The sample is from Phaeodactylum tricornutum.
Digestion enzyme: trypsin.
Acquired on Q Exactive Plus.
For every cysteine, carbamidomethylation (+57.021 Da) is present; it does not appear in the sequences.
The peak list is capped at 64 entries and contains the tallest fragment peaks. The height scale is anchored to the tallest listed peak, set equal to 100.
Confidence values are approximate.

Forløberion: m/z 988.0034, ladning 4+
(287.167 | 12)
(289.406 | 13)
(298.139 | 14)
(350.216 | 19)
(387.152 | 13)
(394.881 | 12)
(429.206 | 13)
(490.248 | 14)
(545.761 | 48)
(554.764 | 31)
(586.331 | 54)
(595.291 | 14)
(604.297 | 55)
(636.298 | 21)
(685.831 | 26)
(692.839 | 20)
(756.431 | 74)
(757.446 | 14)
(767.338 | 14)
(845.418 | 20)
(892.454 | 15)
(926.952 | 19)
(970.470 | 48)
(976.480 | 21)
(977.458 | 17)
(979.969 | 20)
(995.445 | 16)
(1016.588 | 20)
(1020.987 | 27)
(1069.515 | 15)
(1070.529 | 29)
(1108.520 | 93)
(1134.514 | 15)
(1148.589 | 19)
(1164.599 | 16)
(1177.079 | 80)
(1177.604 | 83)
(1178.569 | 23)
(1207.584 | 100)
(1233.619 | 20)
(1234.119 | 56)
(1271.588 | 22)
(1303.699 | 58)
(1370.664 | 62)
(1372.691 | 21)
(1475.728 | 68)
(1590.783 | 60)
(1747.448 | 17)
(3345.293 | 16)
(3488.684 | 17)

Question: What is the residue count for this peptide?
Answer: The peptide is 38 residues long.

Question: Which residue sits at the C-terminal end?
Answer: K = lysine.

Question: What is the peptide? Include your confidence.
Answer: LVHPDTGATSEVYLLGGVVTSYVDGDGTEFIAVRPDAK
Confidence: very strong, 99%

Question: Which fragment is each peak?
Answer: b3+ at 350.22 | internal-VDGD at 387.15 | b10++ at 490.25 | b11-H2O++ at 545.76 | b11++ at 554.76 | y5+ at 586.33 | b12-H2O++ at 595.29 | b12++ at 604.30 | b13++ at 685.83 | y7+ at 756.43 | y16++ at 845.42 | b9+ at 892.45 | y17++ at 926.95 | y18++ at 970.47 | y9+ at 1016.59 | y19++ at 1020.99 | y20++ at 1070.53 | b11+ at 1108.52 | y22++ at 1148.59 | y23++ at 1177.08 | b12+ at 1207.58 | y24++ at 1233.62 | y24++ 13C at 1234.12 | y12+ at 1303.70 | b13+ at 1370.66 | y14+ at 1475.73 | y15+ at 1590.78

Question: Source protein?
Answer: Glucose-6-phosphate 1-epimerase (PTTT1_LOCUS5331, A0A8J9X038), residues 84 to 121.

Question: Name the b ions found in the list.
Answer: b3, b9, b10, b11, b12 and b13.